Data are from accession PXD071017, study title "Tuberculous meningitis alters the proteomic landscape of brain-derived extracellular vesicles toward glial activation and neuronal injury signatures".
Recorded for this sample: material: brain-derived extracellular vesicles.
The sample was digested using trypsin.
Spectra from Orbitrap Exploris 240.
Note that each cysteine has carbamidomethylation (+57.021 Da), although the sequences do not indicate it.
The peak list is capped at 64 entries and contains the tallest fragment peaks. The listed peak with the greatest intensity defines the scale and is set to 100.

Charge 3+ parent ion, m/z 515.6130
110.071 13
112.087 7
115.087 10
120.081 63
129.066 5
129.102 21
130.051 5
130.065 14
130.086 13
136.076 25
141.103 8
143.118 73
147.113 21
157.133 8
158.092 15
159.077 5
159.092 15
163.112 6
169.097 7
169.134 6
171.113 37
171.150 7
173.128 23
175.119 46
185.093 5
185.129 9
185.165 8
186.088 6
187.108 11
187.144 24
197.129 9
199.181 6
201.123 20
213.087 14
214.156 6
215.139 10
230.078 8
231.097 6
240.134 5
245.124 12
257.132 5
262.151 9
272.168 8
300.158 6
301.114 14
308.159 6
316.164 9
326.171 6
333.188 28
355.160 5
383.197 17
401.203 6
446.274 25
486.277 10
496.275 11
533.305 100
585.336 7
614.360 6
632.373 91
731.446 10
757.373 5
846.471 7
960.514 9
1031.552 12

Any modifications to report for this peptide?
None.

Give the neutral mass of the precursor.
Using (m/z − 1.00728) × 3, the mass is 1543.817 Da.

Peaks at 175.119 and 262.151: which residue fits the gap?
That is a gap of 87.032, so it matches serine (S) (residue mass 87.032).

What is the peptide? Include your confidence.
GLETIANDVVSLASR 99%

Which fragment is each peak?
y1 +R 175.119; y2 +S 262.151; y3 +A 333.188; y4 +L 446.274; y5 +S 533.305; y6 +V 632.373; y7 +V 731.446; y8 +D 846.471; y9 +N 960.514; y10 +A 1031.552; b2 +GL 171.113; b3 +E 300.158; b4 +T 401.203; y1-NH3 158.092; y2-NH3 245.124; y3-NH3 316.164; y6-H2O 614.360; b4-H2O 383.197; b5-H2O 496.275; a2 143.118; IA-CO internal 157.133; AS internal 159.077; VS-H2O internal 169.097; SL-CO internal 173.128; IA internal 185.129; AN internal 186.088; VS internal 187.108; TI-CO internal 187.144; TI-H2O internal 197.129; SL internal 201.123; ET-H2O internal 213.087; TI internal 215.139; ND internal 230.078; ET internal 231.097; AND internal 301.114; Imm-R-NH3 112.087

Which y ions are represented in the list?
y1, y2, y3, y4, y5, y6, y7, y8, y9 and y10.

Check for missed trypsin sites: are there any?
Missed cleavages: none.